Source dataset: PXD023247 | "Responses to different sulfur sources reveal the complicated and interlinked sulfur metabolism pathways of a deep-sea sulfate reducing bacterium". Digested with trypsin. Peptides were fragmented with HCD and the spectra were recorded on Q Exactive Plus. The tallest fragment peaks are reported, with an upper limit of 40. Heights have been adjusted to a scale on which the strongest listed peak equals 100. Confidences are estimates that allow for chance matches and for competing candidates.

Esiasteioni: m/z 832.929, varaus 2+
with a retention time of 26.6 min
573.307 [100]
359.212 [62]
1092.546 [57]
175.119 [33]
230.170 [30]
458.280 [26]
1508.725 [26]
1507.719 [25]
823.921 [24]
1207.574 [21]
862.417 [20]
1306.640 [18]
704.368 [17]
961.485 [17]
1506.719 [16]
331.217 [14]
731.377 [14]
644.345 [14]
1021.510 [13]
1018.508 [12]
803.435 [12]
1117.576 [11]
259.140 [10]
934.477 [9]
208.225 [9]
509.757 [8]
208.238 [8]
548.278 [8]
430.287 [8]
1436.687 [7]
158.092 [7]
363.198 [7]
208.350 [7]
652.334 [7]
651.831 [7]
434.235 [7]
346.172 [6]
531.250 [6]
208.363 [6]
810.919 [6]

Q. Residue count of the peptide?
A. 14 residues long.

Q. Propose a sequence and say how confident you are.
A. (+229.16)-EVDASMVGVNASTR (99%)

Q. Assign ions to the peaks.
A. y1 175.12, y3 363.20, y4 434.24, y5 548.28, y7 704.37, y8 803.44, y9 934.48, y10 1021.51, y11 1092.55, y12 1207.57, y13 1306.64, b1 359.21, b2 458.28, b3 573.31, b4 644.35, b5 731.38, b6 862.42, b7 961.49, b8 1018.51, b9 1117.58, y1-NH3 158.09, y2-NH3 259.14, y3-NH3 346.17, y5-NH3 531.25, a1 331.22, a2 430.29, p-H2O 2+ 823.92, cleaved tag 230.17

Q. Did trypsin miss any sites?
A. No missed sites.

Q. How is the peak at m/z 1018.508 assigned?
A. The peak at m/z 1018.508 is b8: the first 8 residues (EVDASMVG), charge 1+.

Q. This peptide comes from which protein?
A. Gamma-glutamyl phosphate reductase (proA, A0ABX6NCR7), residues 363 to 376.